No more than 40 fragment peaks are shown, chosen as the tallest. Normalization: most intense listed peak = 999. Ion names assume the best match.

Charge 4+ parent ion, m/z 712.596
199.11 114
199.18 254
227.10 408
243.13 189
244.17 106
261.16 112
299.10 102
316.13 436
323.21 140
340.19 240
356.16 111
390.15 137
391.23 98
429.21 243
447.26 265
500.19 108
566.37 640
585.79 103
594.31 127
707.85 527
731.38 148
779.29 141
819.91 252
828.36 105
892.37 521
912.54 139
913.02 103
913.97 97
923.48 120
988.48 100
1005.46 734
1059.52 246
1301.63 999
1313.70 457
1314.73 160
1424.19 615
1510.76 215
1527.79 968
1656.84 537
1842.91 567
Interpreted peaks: y4 (447.26) | y5 (594.31) | y6 (731.38) | y8 (988.48) | y9 (1059.52) | y11 (1301.63) | y12^2 (707.85) | y13 (1527.79) | y14 (1656.84) | y15 (1842.91) | b7 (779.29) | b7^2 (390.15) | b8 (892.37) | b9 (1005.46) | y10-NH3^2 (585.79) | y13-NH3 (1510.76) | y14-H2O^2 (819.91) | parent^2 (1424.19) | EL internal (243.13) | WE internal (316.13)
Candidates:
1. SM[Oxidation]GGK[Carboxymethyl]EDLIWELLNQAQEHFGKDK | leaning, 65%
Measured neutral mass: 2846.355 Da

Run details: Sample organism: Homo sapiens. Recorded for this sample: material: cerebrospinal fluid. The digesting enzyme was trypsin. Instrument | Q Exactive. Fragment m/z values are singly charged equivalents where a charge could be assigned, and as recorded otherwise.